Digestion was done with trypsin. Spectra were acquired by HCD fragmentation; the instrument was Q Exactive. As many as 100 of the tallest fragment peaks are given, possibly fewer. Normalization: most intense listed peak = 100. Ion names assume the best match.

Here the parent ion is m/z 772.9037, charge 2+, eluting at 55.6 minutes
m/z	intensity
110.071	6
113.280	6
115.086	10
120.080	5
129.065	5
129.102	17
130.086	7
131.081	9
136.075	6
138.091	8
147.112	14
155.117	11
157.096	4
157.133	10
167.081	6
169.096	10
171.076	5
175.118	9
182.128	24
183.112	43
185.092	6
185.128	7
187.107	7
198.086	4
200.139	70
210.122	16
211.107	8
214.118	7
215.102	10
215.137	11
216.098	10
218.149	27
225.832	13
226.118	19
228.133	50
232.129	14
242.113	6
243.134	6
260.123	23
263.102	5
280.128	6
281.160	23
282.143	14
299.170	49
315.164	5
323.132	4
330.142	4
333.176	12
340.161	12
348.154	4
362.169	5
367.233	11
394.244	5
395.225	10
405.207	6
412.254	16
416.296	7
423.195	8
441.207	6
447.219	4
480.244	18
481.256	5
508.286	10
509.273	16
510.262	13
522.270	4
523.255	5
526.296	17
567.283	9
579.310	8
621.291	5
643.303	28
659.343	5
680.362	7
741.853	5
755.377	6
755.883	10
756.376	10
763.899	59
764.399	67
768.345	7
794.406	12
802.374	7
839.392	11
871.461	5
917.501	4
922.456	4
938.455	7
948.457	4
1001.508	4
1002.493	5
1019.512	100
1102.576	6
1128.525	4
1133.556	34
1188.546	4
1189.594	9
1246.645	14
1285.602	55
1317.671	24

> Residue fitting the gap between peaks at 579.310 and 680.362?
Observed 101.052, residue mass 101.048, matched to threonine (T).

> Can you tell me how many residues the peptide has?
14 residues long.

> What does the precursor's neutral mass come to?
The m/z less the proton mass (1.00728), all multiplied by 2, is 1543.793 Da.

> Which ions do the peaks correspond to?
147.112 = y1+ | 218.149 = y2+ | 333.176 = y3+ | 480.244 = y4+ | 579.310 = y5+ | 680.362 = y6+ | 794.406 = y7+ | 922.456 = y8+ | 1019.512 = y9+ | 510.262 = y9++ | 1133.556 = y10+ | 567.283 = y10++ | 1246.645 = y11+ | 1317.671 = y12+ | 659.343 = y12++ | 228.133 = b2+ | 299.170 = b3+ | 412.254 = b4+ | 526.296 = b5+ | 129.102 = y1-H2O+ | 130.086 = y1-NH3+ | 315.164 = y3-H2O+ | 1001.508 = y9-H2O+ | 1002.493 = y9-NH3+ | 210.122 = b2-H2O+ | 211.107 = b2-NH3+ | 281.160 = b3-H2O+ | 282.143 = b3-NH3+ | 394.244 = b4-H2O+ | 395.225 = b4-NH3+ | 508.286 = b5-H2O+ | 509.273 = b5-NH3+ | 200.139 = a2+ | 763.899 = precursor-H2O++ | 764.399 = precursor-NH3++ | 157.133 = int AL-CO | 185.128 = int AL | 198.086 = int NT-H2O | 216.098 = int NT | 226.118 = int PQ | 263.102 = int FD | 340.161 = int NPQ | 362.169 = int VFD | 441.207 = int PQNT | 120.080 = F immonium

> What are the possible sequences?
QVALNPQNTVFDAK
Est. probability: 0.99

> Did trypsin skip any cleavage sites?
Zero missed sites.

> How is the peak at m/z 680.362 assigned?
Ion y6+ is the peak at m/z 680.362: the last 6 residues (TVFDAK), charge 1+.